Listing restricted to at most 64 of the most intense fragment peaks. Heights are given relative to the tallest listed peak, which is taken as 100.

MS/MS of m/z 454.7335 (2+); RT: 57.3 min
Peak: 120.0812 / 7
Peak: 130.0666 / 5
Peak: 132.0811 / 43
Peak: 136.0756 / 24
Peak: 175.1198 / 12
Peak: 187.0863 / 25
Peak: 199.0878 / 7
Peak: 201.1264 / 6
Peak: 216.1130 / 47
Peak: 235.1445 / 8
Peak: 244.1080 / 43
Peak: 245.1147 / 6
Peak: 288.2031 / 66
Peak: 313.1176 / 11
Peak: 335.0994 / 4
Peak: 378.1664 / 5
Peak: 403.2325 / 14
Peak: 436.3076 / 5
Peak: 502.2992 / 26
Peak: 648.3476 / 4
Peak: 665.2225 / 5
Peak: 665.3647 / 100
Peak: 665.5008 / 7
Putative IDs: {"GWYVDLR": "secure, 99%"}
PTMs: none
Molecular formula: C43H61N11O11
Explained intensity: 71%
Cleavages seen: 5 of 6
Source protein: Protein HRI1 (AO090010000669, Q2TW80)
Precursor neutral mass: 907.452 Da
Residues the ladder does not order: G1-W2
Ion assignments: y5 665.3647, y2 288.2031, a2 216.1130, b2 244.1080, y4 502.2992, imm. Y 136.0756, y3 403.2325, y1 175.1198, internal YVD 378.1664, y5-NH3 648.3476

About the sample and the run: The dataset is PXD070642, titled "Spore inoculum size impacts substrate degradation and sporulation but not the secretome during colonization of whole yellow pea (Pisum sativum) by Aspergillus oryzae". The study's record names Lathyrus oleraceus and Aspergillus oryzae RIB40. Recorded for this sample: material: aqueous extract of colonized pea; time: 7 days; medium: whole yellow pea (solid-state fermentation). The sample was digested using trypsin. Which instrument? Orbitrap Exploris 480.